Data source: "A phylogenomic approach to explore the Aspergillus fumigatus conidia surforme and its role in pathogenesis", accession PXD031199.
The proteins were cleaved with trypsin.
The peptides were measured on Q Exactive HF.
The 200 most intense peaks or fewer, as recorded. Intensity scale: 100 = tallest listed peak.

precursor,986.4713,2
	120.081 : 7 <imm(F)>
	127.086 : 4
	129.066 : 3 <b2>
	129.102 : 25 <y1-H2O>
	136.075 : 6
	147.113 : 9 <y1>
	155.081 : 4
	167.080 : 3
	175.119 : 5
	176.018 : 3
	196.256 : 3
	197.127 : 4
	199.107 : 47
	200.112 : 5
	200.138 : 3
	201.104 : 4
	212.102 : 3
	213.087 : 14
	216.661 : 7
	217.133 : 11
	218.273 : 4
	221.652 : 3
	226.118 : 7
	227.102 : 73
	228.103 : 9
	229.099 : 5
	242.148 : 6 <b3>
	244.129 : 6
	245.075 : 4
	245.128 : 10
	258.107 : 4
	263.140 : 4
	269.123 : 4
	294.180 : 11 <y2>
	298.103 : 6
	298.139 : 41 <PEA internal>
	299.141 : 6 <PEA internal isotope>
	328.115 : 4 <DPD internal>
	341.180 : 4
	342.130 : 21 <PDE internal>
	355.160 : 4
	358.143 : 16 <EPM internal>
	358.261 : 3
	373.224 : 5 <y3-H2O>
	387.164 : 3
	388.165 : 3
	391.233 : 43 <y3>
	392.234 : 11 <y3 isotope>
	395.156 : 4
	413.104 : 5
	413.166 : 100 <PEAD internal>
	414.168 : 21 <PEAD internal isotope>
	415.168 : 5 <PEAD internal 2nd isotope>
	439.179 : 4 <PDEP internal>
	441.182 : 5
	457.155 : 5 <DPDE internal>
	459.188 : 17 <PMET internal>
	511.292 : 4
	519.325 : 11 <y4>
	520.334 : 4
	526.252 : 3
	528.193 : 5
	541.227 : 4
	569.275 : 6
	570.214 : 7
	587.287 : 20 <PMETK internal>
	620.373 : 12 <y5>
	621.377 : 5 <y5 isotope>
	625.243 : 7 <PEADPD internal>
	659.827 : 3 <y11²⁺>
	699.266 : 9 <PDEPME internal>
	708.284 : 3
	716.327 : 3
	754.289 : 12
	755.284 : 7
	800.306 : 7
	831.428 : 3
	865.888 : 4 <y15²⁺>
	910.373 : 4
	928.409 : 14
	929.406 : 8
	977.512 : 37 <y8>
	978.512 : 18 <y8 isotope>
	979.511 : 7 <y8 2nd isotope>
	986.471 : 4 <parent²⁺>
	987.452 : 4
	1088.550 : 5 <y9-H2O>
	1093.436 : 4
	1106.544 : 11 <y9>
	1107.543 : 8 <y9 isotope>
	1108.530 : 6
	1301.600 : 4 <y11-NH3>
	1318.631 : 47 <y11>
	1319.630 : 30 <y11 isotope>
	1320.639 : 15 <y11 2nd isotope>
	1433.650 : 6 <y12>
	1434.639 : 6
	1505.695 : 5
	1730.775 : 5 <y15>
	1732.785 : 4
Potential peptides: {"GAIPEADPDEPMETKPFK": 0.99}
Theoretical neutral mass: 1970.9295 Da
Matched intensity: 60%
Observed mass: 1970.928 Da